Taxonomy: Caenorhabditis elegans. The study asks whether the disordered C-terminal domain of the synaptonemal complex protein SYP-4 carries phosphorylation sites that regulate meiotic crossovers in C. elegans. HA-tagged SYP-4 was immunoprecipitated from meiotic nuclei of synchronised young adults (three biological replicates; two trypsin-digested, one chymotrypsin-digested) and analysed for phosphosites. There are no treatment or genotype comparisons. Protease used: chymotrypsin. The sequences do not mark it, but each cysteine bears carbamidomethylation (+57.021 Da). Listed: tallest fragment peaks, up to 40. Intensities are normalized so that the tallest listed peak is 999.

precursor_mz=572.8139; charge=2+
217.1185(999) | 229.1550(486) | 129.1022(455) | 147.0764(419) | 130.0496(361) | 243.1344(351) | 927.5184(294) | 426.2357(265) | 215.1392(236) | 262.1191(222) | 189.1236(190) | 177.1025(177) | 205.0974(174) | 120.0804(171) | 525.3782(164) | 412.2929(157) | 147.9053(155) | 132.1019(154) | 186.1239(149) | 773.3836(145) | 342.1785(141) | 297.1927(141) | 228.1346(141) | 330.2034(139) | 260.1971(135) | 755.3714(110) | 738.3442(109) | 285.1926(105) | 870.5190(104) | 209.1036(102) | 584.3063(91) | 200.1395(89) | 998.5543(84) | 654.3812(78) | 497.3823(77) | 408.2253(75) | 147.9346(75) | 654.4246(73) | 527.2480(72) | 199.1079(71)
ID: KGILLEGTDAQ
P(correct): 99%
Could also be: -
Modifications: none
Molecular formula: C49H85N13O18
Error: -0.3 ppm
Matched intensity: 23%
Cleavages seen: 6 of 10
Source protein: Very long-chain specific acyl-CoA dehydrogenase, mitochondrial (acdh-12, Q19057)
Location: 156-166
Protein's organism: Caenorhabditis elegans
Precursor neutral mass: 1143.613 Da
Specificity: one end was not made by the enzyme
Stretches of unproven order: K1-G2, G7-D9
Ions assigned:
* 130.0496 = y(1)-NH3
* 147.0764 = y(1)
* 186.1239 = b(2)
* 412.2929 = b(4)
* 497.3823 = a(5)
* 525.3782 = b(5)
* 654.4246 = b(6)
* 927.5184 = b(9)
* 998.5543 = b(10)